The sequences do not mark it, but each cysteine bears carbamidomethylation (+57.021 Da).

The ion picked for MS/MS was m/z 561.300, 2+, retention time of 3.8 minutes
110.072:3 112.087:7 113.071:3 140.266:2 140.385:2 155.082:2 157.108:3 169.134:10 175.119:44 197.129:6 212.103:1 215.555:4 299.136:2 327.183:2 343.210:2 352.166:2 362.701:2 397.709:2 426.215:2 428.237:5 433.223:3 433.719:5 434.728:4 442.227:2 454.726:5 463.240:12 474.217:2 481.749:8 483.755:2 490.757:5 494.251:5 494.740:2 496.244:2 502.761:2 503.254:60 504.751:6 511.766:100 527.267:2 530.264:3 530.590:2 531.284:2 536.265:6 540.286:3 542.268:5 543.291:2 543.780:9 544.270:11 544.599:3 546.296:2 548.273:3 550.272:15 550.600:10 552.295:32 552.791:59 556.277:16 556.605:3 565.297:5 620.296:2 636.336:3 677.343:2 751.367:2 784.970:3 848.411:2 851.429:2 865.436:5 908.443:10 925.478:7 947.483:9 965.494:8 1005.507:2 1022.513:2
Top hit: VPGGSAAHNRR (almost certain, 99%)
PTMs: none | Elemental formula: C45H76N20O14 | Intensity explained: 71% | Bonds covered: 8 of 10 | Protein's organism: Frankia alni | Precursor neutral mass: 1120.585 Da | Order not fixed by the main ion series: G4-S5, N9-R10
Peak annotations:
175.119: y(1) +R
327.183: y(5)^2
362.701: y(6)^2 +A
434.728: y(8)^2 +GS
925.478: y(9) +G
463.240: y(9)^2
1022.513: y(10) +P
511.766: y(10)^2
197.129: b(2) +VP
540.286: b(7)
677.343: b(8) +H
947.483: b(10) +NR
157.108: y(1)-18
428.237: y(3)-17
565.297: y(4)-17
636.336: y(5)-17
397.709: y(7)-17^2
851.429: y(8)-17
426.215: y(8)-17^2
908.443: y(9)-17
454.726: y(9)-17^2
1005.507: y(10)-17
502.761: y(10)-18^2
503.254: y(10)-17^2
169.134: a(2)
552.295: p-18^2
552.791: p-17^2
155.082: int PG
212.103: int PGG
299.136: int PGGS
110.072: immonium H
112.087: immonium R-17

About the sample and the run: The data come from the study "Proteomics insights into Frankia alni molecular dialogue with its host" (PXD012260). The biological source of the sample is Frankia alni ACN14a. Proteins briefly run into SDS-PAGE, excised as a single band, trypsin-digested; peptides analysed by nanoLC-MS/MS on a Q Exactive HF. Sample details: strain: ACN14a. Proteins were digested with trypsin.